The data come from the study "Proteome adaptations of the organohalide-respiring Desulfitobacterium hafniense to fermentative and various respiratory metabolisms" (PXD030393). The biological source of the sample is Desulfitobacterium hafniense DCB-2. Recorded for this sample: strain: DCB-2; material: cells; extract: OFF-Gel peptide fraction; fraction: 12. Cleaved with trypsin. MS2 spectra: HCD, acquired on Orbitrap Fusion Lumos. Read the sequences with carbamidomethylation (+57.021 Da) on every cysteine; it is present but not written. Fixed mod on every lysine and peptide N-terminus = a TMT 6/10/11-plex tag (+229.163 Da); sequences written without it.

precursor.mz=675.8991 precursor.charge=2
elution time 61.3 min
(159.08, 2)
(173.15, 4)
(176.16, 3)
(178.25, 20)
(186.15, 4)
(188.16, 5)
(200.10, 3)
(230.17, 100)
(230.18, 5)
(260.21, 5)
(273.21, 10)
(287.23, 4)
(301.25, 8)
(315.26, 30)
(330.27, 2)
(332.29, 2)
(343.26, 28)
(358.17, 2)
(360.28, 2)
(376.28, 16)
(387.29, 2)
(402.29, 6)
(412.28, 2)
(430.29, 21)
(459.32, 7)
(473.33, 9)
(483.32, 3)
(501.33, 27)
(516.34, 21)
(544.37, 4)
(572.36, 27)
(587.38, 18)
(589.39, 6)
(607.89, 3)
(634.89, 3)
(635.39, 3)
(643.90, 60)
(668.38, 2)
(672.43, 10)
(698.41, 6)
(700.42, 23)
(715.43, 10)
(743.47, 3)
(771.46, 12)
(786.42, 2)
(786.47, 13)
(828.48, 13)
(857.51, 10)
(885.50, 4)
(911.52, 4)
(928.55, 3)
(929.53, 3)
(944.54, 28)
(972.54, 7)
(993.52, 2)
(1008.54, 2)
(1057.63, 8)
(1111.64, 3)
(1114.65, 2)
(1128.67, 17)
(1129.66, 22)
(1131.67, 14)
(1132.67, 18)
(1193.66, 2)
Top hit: ISAAQAGM(ox)K
Probability correct: 0.99
Formula: C52[13C]8H105N13[15N]2O17S
Cleavages seen: 8 of 8
From protein: Electron-transferring-flavoprotein dehydrogenase (Dhaf_2774, B8FX79)
Position in protein: 20-28
Protein's organism: Desulfitobacterium hafniense
Precursor neutral mass: 1349.784 Da
Specificity: one end was not made by the enzyme
Order not shown by the fragments: none
Fragment annotation:
| m/z | ion |
|---|---|
| 376.28 | y1 |
| 1008.54 | y8 |
| 343.26 | b1 |
| 430.29 | b2 |
| 501.33 | b3 |
| 572.36 | b4 |
| 700.42 | b5 |
| 771.46 | b6 |
| 828.48 | b7 |
| 459.32 | y2-CH4SO |
| 516.34 | y3-CH4SO |
| 587.38 | y4-CH4SO |
| 715.43 | y5-CH4SO |
| 786.47 | y6-CH4SO |
| 857.51 | y7-CH4SO |
| 944.54 | y8-CH4SO |
| 412.28 | b2-H2O |
| 483.32 | b3-H2O |
| 911.52 | b8-CH4SO |
| 315.26 | a1 |
| 402.29 | a2 |
| 473.33 | a3 |
| 544.37 | a4 |
| 672.43 | a5 |
| 743.47 | a6 |
| 643.90 | precursor-CH4SO^2 |
| 358.17 | internal SAAQ |
| 230.17 | intact tag |